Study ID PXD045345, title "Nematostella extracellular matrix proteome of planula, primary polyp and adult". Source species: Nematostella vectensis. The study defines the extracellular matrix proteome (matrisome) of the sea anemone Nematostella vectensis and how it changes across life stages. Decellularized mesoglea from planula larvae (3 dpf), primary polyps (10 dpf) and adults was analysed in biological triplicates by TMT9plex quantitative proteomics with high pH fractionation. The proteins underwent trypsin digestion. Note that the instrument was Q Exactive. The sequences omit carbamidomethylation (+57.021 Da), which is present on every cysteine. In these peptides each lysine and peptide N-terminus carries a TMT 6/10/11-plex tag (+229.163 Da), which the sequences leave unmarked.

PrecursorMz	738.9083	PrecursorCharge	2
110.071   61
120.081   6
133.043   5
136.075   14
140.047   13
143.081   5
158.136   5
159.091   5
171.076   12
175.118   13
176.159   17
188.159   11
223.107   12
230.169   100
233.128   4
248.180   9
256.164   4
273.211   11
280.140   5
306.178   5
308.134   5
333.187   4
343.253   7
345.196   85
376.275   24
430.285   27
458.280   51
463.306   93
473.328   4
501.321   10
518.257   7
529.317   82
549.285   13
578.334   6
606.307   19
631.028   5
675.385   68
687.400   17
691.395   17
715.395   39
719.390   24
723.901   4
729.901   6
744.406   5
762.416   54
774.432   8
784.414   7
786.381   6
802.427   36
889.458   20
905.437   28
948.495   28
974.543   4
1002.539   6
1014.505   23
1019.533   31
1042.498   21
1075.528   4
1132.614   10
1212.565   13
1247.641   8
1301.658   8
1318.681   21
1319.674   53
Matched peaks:
ion	m/z
imm W	159.091
tag ion	230.169
b1	345.196
y1	376.275
a2	430.285
b2	458.280
y2	463.306
a3	501.321
b3	529.317
y3	578.334
y4	675.385
a4	687.400
b4	715.395
prec-H2O++	729.901
y5-H2O	744.406
y5	762.416
a5	774.432
b5-H2O	784.414
b5	802.427
y6	948.495
b7	1014.505
y7	1019.533
y8	1132.614
Shortlist:
- DIAWSPDSK [99%]
Chemical formula: C61[13C]8H107N13[15N]2O20
Calculated monoisotopic mass: 1475.8026 Da
Explained intensity: 61%
Bond coverage: 8 of 8
Taxon: Nematostella vectensis